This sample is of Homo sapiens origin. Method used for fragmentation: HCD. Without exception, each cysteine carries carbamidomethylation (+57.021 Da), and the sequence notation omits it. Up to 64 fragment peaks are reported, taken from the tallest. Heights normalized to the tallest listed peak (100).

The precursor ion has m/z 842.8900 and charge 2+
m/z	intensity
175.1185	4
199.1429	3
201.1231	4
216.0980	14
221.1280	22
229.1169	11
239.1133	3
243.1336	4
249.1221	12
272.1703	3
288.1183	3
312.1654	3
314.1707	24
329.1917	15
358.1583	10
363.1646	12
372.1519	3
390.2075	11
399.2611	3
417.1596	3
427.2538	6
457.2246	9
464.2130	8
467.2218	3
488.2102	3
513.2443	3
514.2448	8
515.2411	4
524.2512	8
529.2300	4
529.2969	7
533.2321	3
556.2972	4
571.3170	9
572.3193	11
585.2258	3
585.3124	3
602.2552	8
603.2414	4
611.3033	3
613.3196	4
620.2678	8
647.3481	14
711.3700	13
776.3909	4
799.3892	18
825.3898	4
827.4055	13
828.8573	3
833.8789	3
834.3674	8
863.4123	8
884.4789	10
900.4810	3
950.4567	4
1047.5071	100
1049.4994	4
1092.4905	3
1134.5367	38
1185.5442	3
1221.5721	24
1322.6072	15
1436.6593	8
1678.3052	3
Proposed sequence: TFNTSSPSSEGSLSQR
Confidence: 0.99
Other possibilities: none close
PTMs: none; Elemental formula: C68H109N21O29; Precursor error: -2.7 ppm; Intensity explained: 58%; Protein's organism: Homo sapiens; Order taken from the database: T1-F2, G11-L13, S14-Q15
Fragment annotation: y1 (175.1185), int SL (201.1231), int NT (216.0980), a2 (221.1280), b2 (249.1221), b3 (363.1646), y3 (390.2075), b4 (464.2130), y9-NH3++ (467.2218), y10++ (524.2512), b5-H2O (533.2321), y5-H2O (572.3193), b6-H2O (620.2678), y6 (647.3481), y7 (776.3909), precursor-H2O++ (833.8789), precursor-NH3++ (834.3674), y8 (863.4123), y9 (950.4567), y10 (1047.5071), y11 (1134.5367), y12 (1221.5721), y13 (1322.6072), y14 (1436.6593)